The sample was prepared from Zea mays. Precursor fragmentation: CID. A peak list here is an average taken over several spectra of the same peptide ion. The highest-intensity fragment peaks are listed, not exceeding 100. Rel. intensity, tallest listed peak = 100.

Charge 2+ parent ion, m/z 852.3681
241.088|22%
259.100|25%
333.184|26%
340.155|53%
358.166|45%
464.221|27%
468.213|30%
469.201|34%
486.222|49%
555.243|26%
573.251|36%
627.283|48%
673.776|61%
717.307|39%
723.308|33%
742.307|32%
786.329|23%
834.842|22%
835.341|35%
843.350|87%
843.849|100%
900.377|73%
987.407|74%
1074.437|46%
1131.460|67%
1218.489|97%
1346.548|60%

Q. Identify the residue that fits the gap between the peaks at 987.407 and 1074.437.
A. The step is 87.030; serine (S) has residue mass 87.032 and matches it.

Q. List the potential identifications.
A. GNSVQSGSSGTDYMASR (near certain, 99%)

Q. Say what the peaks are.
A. 843.849 [p-NH3²⁺]; 1218.489 [y12]; 843.350 [y7]; 987.407 [y9]; 900.377 [y8]; 1131.460 [y11]; 673.776 [y13²⁺]; 1346.548 [y13]; 340.155 [b4-H2O]; 486.222 [b5]; 627.283 [y5]; 1074.437 [y10]; 358.166 [b4]; 717.307 [b8]; 573.251 [b6]; 469.201 [b5-NH3]; 723.308 [y14²⁺]; 742.307 [y6]; 468.213 [b5-H2O]; 464.221 [y4]; 333.184 [y3]; 555.243 [b6-H2O]; 259.100 [b3]; 786.329 [b9-H2O]; 241.088 [b3-H2O]

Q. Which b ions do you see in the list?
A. b3, b4, b5, b6 and b8.

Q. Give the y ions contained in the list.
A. y3, y4, y5, y6, y7, y8, y9, y10, y11, y12, y13 and y14.

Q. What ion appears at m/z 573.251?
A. Identity of m/z 573.251: b6 - the first 6 residues (GNSVQS), charge 1+.